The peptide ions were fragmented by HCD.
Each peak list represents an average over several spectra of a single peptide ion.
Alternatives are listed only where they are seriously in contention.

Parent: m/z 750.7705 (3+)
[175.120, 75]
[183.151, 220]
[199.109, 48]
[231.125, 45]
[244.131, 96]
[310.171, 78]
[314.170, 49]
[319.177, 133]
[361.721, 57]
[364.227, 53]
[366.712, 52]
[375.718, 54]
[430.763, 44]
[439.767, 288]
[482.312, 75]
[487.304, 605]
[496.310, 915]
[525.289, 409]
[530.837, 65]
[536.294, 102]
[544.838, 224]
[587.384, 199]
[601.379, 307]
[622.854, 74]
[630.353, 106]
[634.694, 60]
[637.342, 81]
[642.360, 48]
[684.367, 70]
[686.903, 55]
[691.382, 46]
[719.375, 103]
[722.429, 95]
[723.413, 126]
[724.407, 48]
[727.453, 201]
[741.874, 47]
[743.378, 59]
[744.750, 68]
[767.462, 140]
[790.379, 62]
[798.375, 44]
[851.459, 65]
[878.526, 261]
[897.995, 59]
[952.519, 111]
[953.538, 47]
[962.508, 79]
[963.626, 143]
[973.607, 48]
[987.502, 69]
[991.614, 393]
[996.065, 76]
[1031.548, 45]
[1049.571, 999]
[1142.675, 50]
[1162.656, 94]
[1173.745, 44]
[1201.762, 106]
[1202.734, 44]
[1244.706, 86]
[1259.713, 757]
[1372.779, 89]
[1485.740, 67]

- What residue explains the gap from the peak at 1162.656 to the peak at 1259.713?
  With a residue mass of 97.053, proline (P) matches the gap of 97.057.

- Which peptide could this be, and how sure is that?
  1. RELHTIKLPLPTQYQTAIK, probability 0.99

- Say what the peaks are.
  199.109 -> int PT, 310.171 -> b5-H2O²⁺, 319.177 -> b5²⁺, 366.712 -> b6-H2O²⁺, 375.718 -> b6²⁺, 430.763 -> b7-H2O²⁺, 439.767 -> b7²⁺, 487.304 -> b8-H2O²⁺, 496.310 -> b8²⁺, 525.289 -> y9²⁺, 536.294 -> b4, 544.838 -> b9²⁺, 601.379 -> b10²⁺, 630.353 -> y11²⁺, 637.342 -> b5, 686.903 -> y12²⁺, 723.413 -> y6, 724.407 -> y6 iso1, 851.459 -> y7, 878.526 -> b7, 952.519 -> y8, 953.538 -> y8 iso1, 963.626 -> a8, 973.607 -> b8-H2O, 991.614 -> b8, 996.065 -> b17²⁺, 1031.548 -> y9-H2O, 1049.571 -> y9, 1162.656 -> y10, 1173.745 -> a10, 1201.762 -> b10, 1259.713 -> y11, 1372.779 -> y12

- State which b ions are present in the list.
  b4, b5, b6, b7, b8, b9, b10 and b17.

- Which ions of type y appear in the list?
  y6, y7, y8, y9, y10, y11 and y12.